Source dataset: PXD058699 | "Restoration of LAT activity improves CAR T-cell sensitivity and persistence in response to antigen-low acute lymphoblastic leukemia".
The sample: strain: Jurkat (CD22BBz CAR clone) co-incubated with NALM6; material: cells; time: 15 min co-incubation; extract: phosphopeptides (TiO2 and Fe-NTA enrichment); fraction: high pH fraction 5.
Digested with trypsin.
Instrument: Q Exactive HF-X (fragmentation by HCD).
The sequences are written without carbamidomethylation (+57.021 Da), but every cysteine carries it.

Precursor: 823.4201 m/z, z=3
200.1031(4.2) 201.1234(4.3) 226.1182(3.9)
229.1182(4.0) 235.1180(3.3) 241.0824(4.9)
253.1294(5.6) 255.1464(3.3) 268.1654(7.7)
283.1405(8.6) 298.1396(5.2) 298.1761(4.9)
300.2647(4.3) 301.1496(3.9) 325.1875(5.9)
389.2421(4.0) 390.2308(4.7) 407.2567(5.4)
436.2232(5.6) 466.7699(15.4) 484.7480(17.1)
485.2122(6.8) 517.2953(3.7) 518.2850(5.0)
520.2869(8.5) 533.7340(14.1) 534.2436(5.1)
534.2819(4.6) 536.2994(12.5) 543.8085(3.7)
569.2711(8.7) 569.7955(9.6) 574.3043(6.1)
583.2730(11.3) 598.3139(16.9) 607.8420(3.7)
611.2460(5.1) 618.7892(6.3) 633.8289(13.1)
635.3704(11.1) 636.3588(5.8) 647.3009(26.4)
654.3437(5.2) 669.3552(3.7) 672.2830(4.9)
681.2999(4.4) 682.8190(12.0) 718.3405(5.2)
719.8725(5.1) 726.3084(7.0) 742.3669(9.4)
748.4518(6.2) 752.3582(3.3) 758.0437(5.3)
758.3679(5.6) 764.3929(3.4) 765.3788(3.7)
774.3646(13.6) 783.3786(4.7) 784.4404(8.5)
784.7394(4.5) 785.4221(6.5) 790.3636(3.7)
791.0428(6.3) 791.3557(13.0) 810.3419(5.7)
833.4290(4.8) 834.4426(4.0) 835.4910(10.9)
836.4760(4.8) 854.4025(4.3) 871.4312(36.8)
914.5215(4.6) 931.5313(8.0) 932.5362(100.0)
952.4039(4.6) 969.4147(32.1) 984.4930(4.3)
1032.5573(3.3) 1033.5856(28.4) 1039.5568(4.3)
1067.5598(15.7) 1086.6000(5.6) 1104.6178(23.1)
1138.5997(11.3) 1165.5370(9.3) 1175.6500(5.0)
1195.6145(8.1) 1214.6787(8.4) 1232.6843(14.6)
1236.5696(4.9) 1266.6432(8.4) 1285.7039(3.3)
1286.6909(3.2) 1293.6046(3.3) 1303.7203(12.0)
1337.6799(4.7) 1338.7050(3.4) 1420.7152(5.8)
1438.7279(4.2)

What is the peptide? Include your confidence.
NS[Phospho]VER[Label:13C(6)]PAEPVAGAATPSLVEQQK[Label:2H(4)], secure

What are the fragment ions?
200.1031 → int AGA
201.1234 → int SL
229.1182 → int VE
268.1654 → int PVA
283.1405 → b3-H3PO4
298.1396 → int PAE
298.1761 → int PSL
301.1496 → int GAAT
325.1875 → int PVAG
389.2421 → y3-H2O
390.2308 → y3-NH3
407.2567 → y3
436.2232 → b8-H3PO4^2
466.7699 → y8^2
484.7480 → b9-H3PO4^2
485.2122 → b8^2
517.2953 → y9^2
518.2850 → y4-H2O
533.7340 → b9^2
534.2819 → b10-H3PO4^2
536.2994 → y4
543.8085 → y10-H2O^2
569.7955 → b11-H3PO4^2
574.3043 → b5-H3PO4
583.2730 → b10^2
598.3139 → b12-H3PO4^2
607.8420 → y12-H2O^2
618.7892 → b11^2
633.8289 → b13-H3PO4^2
635.3704 → y5
647.3009 → b12^2
654.3437 → int PSLVEQ
669.3552 → b14-H3PO4^2
672.2830 → b5
682.8190 → b13^2
718.3405 → b14^2
719.8725 → b15-H3PO4^2
748.4518 → y6
835.4910 → y7
871.4312 → b8-H3PO4
914.5215 → y8-H2O
932.5362 → y8
969.4147 → b8
1033.5856 → y9
1067.5598 → b10-H3PO4
1086.6000 → y10-H2O
1104.6178 → y10
1138.5997 → b11-H3PO4
1165.5370 → b10
1175.6500 → y11
1195.6145 → b12-H3PO4
1214.6787 → y12-H2O
1232.6843 → y12
1236.5696 → b11
1266.6432 → b13-H3PO4
1285.7039 → y13-H2O
1286.6909 → y13-NH3
1293.6046 → b12
1303.7203 → y13
1337.6799 → b14-H3PO4
1438.7279 → b15-H3PO4

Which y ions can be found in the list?
y3, y4, y5, y6, y7, y8, y9, y10, y11, y12 and y13.

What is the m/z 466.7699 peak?
That's y8^2 at m/z 466.7699, in other words the last 8 residues (PSLVEQQK), charge 2+.